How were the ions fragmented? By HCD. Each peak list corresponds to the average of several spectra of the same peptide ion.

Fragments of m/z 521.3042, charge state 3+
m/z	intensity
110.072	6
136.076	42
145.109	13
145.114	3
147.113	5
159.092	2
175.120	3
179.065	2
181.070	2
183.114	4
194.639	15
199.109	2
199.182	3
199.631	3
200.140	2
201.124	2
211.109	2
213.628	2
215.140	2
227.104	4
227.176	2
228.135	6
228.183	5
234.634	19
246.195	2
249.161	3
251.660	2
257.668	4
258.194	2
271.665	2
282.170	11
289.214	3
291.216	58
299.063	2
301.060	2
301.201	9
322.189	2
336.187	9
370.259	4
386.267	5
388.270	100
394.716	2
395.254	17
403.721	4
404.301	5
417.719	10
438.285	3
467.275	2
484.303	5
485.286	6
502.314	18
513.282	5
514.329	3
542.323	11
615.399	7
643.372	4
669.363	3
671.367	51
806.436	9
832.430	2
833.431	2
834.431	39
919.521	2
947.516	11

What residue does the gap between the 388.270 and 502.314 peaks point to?
Taking the difference yields 114.044, in agreement with asparagine (N), residue mass 114.043.

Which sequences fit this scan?
1. (itraq4)-HLFEYLLNPK(itraq4) [near certain, 99%]

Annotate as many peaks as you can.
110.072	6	imm. H
136.076	42	imm. Y
145.109	13	cleaved tag
145.114	3	none
147.113	5	none
159.092	2	none
175.120	3	none
179.065	2	none
181.070	2	none
183.114	4	none
194.639	15	y2^2
199.109	2	none
199.182	3	int(LL-28)
199.631	3	none
200.140	2	int(LN-28)
201.124	2	none
211.109	2	none
213.628	2	none
215.140	2	none
227.104	4	none
227.176	2	int(LL)
228.135	6	int(LN)
228.183	5	none
234.634	19	none
246.195	2	none
249.161	3	none
251.660	2	y3^2
257.668	4	none
258.194	2	none
271.665	2	b3^2
282.170	11	b1
289.214	3	none
291.216	58	y1
299.063	2	none
301.060	2	none
301.201	9	none
322.189	2	none
336.187	9	b4^2
370.259	4	y2-18
386.267	5	none
388.270	100	y2
394.716	2	none
395.254	17	b2
403.721	4	none
404.301	5	none
417.719	10	b5^2
438.285	3	none
467.275	2	none
484.303	5	y3-18
485.286	6	y3-17
502.314	18	y3
513.282	5	none
514.329	3	a3
542.323	11	b3
615.399	7	y4
643.372	4	a4
669.363	3	none
671.367	51	b4
806.436	9	a5
832.430	2	none
833.431	2	none
834.431	39	b5
919.521	2	a6
947.516	11	b6

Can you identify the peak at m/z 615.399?
The ion y4 gives the peak at m/z 615.399; it corresponds to the last 4 residues (LNPK), charge 1+.

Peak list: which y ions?
y1, y2, y3 and y4.